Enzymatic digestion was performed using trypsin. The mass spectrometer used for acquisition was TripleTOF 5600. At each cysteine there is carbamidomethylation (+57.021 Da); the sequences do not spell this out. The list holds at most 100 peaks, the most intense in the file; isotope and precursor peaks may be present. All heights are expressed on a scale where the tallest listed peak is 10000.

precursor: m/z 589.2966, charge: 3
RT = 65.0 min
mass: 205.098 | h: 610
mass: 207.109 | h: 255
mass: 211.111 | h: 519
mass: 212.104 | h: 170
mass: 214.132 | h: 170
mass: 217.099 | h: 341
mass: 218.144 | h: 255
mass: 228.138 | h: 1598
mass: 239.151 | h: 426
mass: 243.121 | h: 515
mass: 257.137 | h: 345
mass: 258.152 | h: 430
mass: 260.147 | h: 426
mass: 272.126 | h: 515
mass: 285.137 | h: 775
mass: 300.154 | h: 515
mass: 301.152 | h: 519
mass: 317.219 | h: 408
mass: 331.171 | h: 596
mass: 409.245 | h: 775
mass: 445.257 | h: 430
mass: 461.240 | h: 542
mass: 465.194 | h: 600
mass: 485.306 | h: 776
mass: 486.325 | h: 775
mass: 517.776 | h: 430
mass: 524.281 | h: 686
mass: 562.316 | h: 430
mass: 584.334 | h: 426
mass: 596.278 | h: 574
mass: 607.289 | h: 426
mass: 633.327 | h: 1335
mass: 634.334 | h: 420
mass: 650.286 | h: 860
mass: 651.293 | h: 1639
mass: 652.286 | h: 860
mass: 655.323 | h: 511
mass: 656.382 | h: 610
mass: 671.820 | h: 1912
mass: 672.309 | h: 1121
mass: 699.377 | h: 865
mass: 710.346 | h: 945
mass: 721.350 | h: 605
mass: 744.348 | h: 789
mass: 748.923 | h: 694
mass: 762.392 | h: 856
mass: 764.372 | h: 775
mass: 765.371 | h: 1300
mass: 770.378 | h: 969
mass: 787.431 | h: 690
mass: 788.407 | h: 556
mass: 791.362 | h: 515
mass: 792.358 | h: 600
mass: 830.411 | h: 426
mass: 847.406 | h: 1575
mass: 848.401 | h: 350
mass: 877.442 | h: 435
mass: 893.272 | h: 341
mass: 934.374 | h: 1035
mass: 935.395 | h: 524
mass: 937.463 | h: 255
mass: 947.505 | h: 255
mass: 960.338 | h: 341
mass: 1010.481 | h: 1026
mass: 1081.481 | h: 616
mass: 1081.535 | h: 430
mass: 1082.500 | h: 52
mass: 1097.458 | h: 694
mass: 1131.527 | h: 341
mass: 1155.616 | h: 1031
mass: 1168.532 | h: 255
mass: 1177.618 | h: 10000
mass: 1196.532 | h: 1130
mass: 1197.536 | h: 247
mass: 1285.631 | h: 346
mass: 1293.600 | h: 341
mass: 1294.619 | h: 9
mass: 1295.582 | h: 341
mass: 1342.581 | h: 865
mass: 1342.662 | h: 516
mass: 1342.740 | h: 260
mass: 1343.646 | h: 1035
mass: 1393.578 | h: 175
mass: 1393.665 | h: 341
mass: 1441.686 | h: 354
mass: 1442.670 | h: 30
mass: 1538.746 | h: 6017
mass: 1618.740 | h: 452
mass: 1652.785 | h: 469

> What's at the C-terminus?
Lysine, i.e. K.

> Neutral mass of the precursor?
Evaluating 3 × (m/z − 1.00728) gives 1764.868 Da.

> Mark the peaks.
409.245 y3 +YVK, 524.281 y4 +D, 710.346 y5 +W, 847.406 y6 +H, 1010.481 y7 +Y, 671.820 y11^2+, 1441.686 y12 +V, 721.350 y12^2+, 1538.746 y13 +P, 1652.785 y14 +N, 228.138 b2 +IN, 211.111 b2-NH3

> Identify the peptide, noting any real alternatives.
1. INPVGGFAYHWDYVK | 99%

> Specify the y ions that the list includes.
y3, y4, y5, y6, y7, y11, y12, y13 and y14.

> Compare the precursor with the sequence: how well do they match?
Calc. m/z 589.2947, error +3.2 ppm.

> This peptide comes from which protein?
Cytochrome c oxidase subunit 4 (LOC110535290, A0A8C7VWB7), residues 157 to 171.

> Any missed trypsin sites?
No site was missed.